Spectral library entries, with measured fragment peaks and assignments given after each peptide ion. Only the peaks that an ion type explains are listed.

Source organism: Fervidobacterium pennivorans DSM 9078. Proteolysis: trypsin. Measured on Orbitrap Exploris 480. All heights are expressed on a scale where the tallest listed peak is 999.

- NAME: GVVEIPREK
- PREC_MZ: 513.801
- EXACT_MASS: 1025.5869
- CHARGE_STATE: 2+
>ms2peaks
129.10=999 "a2"
130.09=135 "y1-NH3"
147.11=197 "y1"
157.10=262 "b2"
201.12=92 "internal VE-CO"
211.14=71 "internal IP"
229.12=246 "internal VE"
256.17=149 "b3"
385.21=100 "b4"
435.76=124 "y7^2"
529.31=559 "y4"
642.39=326 "y5"
753.43=61 "y6-H2O"
771.44=553 "y6"
870.51=372 "y7"
//
Match confidence: 0.99

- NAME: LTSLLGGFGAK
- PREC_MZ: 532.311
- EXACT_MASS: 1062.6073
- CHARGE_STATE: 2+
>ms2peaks
120.08=999 "imm(F)"
129.10=696 "y1-H2O"
147.11=296 "y1"
187.14=691 "a2"
197.13=362 "b2-H2O"
201.12=260 "y2-NH3"
215.14=745 "b2"
275.17=255 "y3"
284.16=460 "b3-H2O"
479.26=255 "y5"
536.28=919 "y6"
649.37=802 "y7"
762.46=282 "y8"
849.48=997 "y9"
950.54=382 "y10"
//
Match confidence: 0.99